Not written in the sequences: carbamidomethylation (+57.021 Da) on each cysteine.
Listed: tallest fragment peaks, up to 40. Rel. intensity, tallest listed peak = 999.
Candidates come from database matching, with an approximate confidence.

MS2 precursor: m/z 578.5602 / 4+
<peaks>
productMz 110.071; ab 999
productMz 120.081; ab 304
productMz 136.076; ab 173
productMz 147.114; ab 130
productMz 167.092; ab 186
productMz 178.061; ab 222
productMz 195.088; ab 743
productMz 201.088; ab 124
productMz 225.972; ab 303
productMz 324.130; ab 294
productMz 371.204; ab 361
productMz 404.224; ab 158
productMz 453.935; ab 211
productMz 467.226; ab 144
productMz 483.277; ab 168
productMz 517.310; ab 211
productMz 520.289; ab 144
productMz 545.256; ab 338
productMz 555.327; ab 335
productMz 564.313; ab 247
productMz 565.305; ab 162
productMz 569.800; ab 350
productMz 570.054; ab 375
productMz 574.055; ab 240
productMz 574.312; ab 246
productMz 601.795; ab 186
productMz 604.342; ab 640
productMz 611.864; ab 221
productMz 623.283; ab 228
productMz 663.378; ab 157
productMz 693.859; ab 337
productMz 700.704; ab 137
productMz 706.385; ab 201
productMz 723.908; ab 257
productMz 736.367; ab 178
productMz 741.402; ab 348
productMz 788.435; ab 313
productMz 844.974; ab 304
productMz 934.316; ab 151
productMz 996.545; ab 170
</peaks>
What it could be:
- GHEAEVIESHILALAHSLTQR (confidence 0.99)
Explained intensity: 74%
Backbone bonds with an ion: 14 of 20
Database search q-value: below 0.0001
Residues the ladder does not order: G1-H2, A4-V6, L14-A15, T19-R21
Interpreted peaks: 110.071 [immonium H], 195.088 [b2], 604.342 [y5], 371.204 [y6++], 741.402 [y6], 545.256 [b10++], 693.859 [b13++], 555.327 [y10++], 788.435 [y14++], 844.974 [y15++], 324.130 [b3], 723.908 [y13++], 574.312 [prec-NH3++++], 574.055 [prec-H2O++++], 623.283 [b6], 611.864 [y11++], 453.935 [y12+++], 517.310 [y4], 706.385 [y19+++], 601.795 [b11++], 167.092 [a2], 736.367 [b7], 996.545 [y9], 404.224 [y3], 663.378 [y18+++], 467.226 [internal IESH], 201.088 [internal EA]

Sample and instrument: Biological source: Scophthalmus maximus. Protease used: trypsin. The instrument was Q Exactive HF, and the fragmentation method was HCD.